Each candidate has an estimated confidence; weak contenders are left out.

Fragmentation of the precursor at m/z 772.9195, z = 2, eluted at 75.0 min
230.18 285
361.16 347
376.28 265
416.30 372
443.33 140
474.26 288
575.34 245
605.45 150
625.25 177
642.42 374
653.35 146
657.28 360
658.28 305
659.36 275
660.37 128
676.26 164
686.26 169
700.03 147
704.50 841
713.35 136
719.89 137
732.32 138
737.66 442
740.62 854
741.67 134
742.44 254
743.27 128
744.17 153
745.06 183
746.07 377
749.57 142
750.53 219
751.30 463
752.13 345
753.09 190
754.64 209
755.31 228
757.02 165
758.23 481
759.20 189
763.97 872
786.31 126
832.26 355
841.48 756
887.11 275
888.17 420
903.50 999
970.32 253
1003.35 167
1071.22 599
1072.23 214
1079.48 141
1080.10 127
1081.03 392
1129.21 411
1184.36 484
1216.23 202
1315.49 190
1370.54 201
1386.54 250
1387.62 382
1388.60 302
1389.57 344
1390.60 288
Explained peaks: y(3) 416.30; y(5) 642.42; y(6) 713.35; y(8) 841.48; y(9) 970.32; y(10) 1071.22; y(11) 1184.36; b(1) 361.16; b(2) 474.26; b(3) 575.34; b(4) 704.50; b(6) 832.26; b(7) 903.50; b(11) 1370.54; y(5)-NH3 625.25; b(4)-H2O 686.26; a(4) 676.26; precursor-H2O++ 763.97; y(10) iso1 1072.23
Peptide call: [+229.1629]-MLTEAGAPELQR, probability 99%
Modifications: a TMT 6/10/11-plex tag on the N-terminus
Elemental formula: C63[13C]4H114N17[15N]O21S
Monoisotopic mass: 1543.8231 Da
Error: +0.9 ppm
Backbone bonds with an ion: 8 of 11
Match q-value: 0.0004
From protein: ATP-dependent RNA helicase DDX51 (DDX51, Q8N8A6)
Position in protein: 620-631
Observed mass: 1543.824 Da

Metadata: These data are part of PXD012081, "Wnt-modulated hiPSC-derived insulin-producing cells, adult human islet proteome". Origin (species): Homo sapiens. Digestion protease: trypsin. Run on Orbitrap Fusion, fragmented with CID. MS2 resolution: low (0.5 m/z tolerance).